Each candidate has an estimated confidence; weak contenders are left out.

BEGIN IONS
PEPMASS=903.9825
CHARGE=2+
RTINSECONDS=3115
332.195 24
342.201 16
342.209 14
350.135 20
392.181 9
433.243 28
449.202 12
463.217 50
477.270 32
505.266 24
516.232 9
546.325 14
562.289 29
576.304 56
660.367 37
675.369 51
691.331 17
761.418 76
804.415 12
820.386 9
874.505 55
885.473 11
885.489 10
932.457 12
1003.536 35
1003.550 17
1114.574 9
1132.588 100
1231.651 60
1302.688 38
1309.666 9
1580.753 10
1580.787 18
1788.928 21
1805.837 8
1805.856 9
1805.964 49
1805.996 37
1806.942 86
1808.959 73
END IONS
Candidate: IIDYAVEELTNITGQK (prob. 0.99)
Intensity explained: 71%; Bonds covered: 12 of 15; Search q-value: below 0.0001; Taxon: Chryseobacterium nematophagum; Precursor neutral mass: 1805.950 Da; Stretches of unproven order: G14-K16
What each peak is:
| m/z | ion |
|---|---|
| 332.195 | y3 |
| 433.243 | y4 |
| 546.325 | y5 |
| 660.367 | y6 |
| 761.418 | y7 |
| 874.505 | y8 |
| 1003.536 | y9 |
| 1132.588 | y10 |
| 1231.651 | y11 |
| 1302.688 | y12 |
| 1580.787 | y14 |
| 342.201 | b3 |
| 505.266 | b4 |
| 576.304 | b5 |
| 675.369 | b6 |
| 804.415 | b7 |
| 1114.574 | y10-H2O |
| 477.270 | a4 |
| 1806.942 | prec |
| 350.135 | internal DYA |
| 392.181 | internal IDY |
| 449.202 | internal DYAV |
| 463.217 | internal IDYA |

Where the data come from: Origin (species): Chryseobacterium nematophagum. Recorded for this sample: material: culture supernatant (secreted proteins); time: overnight culture; extract: TCA precipitation. Protein digestion was performed with trypsin. MS used: timsTOF HT.